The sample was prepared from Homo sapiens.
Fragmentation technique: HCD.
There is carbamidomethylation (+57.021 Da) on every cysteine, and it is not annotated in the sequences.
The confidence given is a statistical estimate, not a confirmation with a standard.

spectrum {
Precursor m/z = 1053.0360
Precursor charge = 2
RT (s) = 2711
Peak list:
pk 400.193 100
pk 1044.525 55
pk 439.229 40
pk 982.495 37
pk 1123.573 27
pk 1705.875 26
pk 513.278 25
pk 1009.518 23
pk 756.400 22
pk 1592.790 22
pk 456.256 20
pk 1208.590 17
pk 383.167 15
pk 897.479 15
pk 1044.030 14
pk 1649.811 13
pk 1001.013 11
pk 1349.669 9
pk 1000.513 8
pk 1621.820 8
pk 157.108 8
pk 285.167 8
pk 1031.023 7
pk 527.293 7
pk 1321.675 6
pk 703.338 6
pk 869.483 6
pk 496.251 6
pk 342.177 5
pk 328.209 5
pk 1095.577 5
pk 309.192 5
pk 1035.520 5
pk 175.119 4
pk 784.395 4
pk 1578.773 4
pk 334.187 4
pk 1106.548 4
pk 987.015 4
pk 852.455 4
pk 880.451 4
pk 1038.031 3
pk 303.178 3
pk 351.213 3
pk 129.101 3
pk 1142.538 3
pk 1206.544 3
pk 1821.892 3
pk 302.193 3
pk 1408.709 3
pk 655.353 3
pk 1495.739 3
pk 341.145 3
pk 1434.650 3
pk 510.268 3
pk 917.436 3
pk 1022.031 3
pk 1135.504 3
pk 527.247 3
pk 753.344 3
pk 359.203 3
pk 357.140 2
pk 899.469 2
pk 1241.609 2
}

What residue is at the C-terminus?
Serine, i.e. S.

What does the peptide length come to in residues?
Residue count: 19.

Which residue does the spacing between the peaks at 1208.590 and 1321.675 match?
Observed difference: 113.085. Matching residue: leucine or isoleucine (L/I). Residue mass: 113.084.

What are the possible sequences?
RQDLPSSLPEPETQAPPRS
Confidence: almost certain, 99%

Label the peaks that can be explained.
359.20 = y3+ +PRS; 456.26 = y4+ +P; 527.29 = y5+ +A; 655.35 = y6+ +Q; 756.40 = y7+ +T; 982.50 = y9+ +PE; 1208.59 = y11+ +PE; 1321.68 = y12+ +L; 1408.71 = y13+ +S; 1495.74 = y14+ +S; 1592.79 = y15+ +P; 1705.88 = y16+ +L; 285.17 = b2+ +RQ; 400.19 = b3+ +D; 513.28 = b4+ +L; 784.40 = b7+ +PSS; 897.48 = b8+ +L; 1123.57 = b10+ +PE; 1349.67 = b12+ +PE; 1578.77 = b14+ +TQ; 1649.81 = b15+ +A; 1000.51 = b18++ +PPR; 342.18 = y3-NH3+; 439.23 = y4-NH3+; 510.27 = y5-NH3+; 383.17 = b3-NH3+; 496.25 = b4-NH3+; 880.45 = b8-NH3+; 1106.55 = b10-NH3+; 869.48 = a8+; 1095.58 = a10+; 1621.82 = a15+; 1044.03 = precursor-H2O++; 1044.53 = precursor-NH3++; 351.21 = internal PPR; 527.25 = internal PETQA; 1001.01 = b18++ M+1

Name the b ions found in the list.
b2, b3, b4, b7, b8, b10, b12, b14, b15 and b18.